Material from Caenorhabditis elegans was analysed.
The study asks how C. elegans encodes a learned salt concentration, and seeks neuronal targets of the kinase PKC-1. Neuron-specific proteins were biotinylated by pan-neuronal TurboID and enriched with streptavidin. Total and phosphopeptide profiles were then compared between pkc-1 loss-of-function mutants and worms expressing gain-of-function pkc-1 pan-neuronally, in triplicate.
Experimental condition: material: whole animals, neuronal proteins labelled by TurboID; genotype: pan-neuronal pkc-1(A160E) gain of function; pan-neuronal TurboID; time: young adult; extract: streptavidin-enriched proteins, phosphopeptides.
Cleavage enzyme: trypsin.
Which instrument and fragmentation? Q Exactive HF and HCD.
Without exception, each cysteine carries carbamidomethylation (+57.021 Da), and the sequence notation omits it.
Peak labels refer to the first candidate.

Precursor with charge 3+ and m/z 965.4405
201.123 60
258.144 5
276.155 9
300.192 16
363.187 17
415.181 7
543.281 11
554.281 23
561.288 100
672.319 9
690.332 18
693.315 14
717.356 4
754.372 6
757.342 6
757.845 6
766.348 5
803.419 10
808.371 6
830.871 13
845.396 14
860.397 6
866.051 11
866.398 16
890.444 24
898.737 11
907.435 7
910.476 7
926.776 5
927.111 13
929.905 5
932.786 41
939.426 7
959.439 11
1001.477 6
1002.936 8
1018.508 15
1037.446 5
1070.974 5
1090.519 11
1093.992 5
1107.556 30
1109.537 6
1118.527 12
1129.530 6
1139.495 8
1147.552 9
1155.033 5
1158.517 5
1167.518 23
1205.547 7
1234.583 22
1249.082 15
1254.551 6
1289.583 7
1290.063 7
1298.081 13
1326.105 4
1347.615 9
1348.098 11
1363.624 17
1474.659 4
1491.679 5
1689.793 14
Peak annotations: [(276.16, "y2+ +EK"), (363.19, "y3+ +S"), (561.29, "y5+ +PT"), (690.33, "y6+ +E"), (803.42, "y7+ +L"), (890.44, "y8+ +S"), (1018.51, "y9+ +Q"), (1147.55, "y10+ +E"), (1234.58, "y11+ +S"), (1363.62, "y12+ +E"), (1491.68, "y13+ +Q"), (1689.79, "y15+ +PT"), (845.40, "y15++"), (1070.97, "y18++ +RQS(+79.97)"), (1139.50, "y19++ +H"), (1254.55, "y21++ +TE"), (898.74, "y23+++ +VS"), (201.12, "b2+ +SI"), (300.19, "b3+ +V"), (754.37, "b7+"), (910.48, "b8+ +R"), (766.35, "b13++"), (830.87, "b14++ +E"), (1002.94, "b17++ +SEQ"), (1167.52, "b20++ +SLE"), (258.14, "y2-H2O+"), (543.28, "y5-H2O+"), (672.32, "y6-H2O+"), (1001.48, "y9-NH3+"), (1129.53, "y10-H2O+"), (1474.66, "y13-NH3+"), (1090.52, "y19-H3PO4++"), (1155.03, "y20-H3PO4++"), (1249.08, "y22-H3PO4++"), (1107.56, "b10-H3PO4+"), (554.28, "b10-H3PO4++"), (693.32, "b12-H2O++"), (717.36, "b13-H3PO4++"), (757.34, "b13-H2O++"), (929.91, "b16-H2O++"), (1037.45, "b18-H2O++"), (1093.99, "b19-H2O++"), (1118.53, "b20-H3PO4++"), (1158.52, "b20-H2O++"), (932.79, "precursor-H3PO4+++"), (959.44, "precursor-H2O+++"), (415.18, "internal EPTS"), (757.85, "b13-H2O++ iso1")]
Proposed peptide: SIVSTEHRQS(+79.97)PTQESEQSLEPTSEK (prob. 99%)
Molecular formula: C115H189N34O51P
Calculated mass: 2893.2979 Da
Error: +0.6 ppm
Intensity explained: 84%
Bonds covered: 18 of 24
Taxon: Caenorhabditis elegans
Residues the ladder does not order: S1-I2, T5-E6, Q9-S10, P11-T12, P21-T22, E24-K25